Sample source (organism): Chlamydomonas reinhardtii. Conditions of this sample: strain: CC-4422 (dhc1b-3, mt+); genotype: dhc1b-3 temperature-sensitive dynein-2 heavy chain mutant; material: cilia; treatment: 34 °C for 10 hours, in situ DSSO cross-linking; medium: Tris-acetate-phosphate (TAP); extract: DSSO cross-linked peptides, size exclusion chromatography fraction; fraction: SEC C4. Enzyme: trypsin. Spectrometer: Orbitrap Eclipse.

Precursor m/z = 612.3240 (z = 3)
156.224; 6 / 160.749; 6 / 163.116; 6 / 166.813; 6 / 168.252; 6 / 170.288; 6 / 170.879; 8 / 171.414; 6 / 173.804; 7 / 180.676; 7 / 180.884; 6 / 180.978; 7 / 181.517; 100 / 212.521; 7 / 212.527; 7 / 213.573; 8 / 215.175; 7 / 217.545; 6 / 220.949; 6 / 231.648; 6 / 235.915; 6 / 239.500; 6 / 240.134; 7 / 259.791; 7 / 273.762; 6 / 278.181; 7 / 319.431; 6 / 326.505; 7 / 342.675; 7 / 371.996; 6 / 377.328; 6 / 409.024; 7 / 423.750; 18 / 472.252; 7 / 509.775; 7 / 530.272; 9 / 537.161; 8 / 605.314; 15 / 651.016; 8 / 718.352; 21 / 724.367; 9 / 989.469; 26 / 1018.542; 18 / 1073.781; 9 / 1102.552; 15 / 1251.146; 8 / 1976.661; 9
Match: RPFESTVGDLKSEIEK [0.90]
Mods: none
Elemental formula: C80H131N21O28
Precursor mass error: +1.6 ppm
Intensity explained: 27%
Neutral mass: 1833.950 Da
Residues the ladder does not order: R1-E4, S5-T6, G8-D9, S12-K16
Annotation:
| m/z | ion |
|---|---|
| 605.314 | y5 |
| 423.750 | y7^2 |
| 1018.542 | y9 |
| 509.775 | y9^2 |
| 530.272 | b4 |
| 718.352 | b6 |
| 989.469 | b9 |
| 1102.552 | b10 |